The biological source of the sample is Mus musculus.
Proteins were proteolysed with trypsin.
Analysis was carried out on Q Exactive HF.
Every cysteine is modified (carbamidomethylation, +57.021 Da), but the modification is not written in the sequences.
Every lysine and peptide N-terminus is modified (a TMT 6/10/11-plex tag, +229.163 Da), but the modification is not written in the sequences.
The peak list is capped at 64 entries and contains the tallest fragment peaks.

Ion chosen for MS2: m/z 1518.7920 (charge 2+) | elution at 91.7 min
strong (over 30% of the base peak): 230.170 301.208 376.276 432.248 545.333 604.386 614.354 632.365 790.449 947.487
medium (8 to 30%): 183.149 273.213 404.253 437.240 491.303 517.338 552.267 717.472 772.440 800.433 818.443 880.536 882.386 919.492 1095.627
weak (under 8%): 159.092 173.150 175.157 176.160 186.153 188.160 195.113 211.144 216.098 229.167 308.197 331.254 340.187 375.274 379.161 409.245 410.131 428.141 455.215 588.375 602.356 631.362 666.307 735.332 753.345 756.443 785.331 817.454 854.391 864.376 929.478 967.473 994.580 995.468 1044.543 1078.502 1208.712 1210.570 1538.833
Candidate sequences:
#1 AMLSWEPPLEDGGSEITNYIIDK [99%]
Modified residues: only the fixed ones | Error: +4.2 ppm | Matched intensity: 90% | Bonds covered: 16 of 22 | Observed mass: 3035.569 Da | Residues whose order the peaks leave open: P8-D11, G12-E15
Fragment annotation:
376.276	y1 +K
491.303	y2 +D
604.386	y3 +I
717.472	y4 +I
880.536	y5 +Y
994.580	y6 +N
1095.627	y7 +T
1208.712	y8 +I
1538.833	y12
301.208	b1 +A
432.248	b2 +M
545.333	b3 +L
632.365	b4 +S
818.443	b5 +W
947.487	b6 +E
1044.543	b7 +P
614.354	b4-H2O
800.433	b5-H2O
929.478	b6-H2O
273.213	a1
404.253	a2
517.338	a3
790.449	a5
919.492	a6
183.149	int PL-CO
195.113	int PP
211.144	int PL
216.098	int TN
308.197	int PPL
340.187	int PLE
379.161	int TNY
437.240	int EPPL
455.215	int PLED
552.267	int PPLED
159.092	immonium W
230.170	whole tag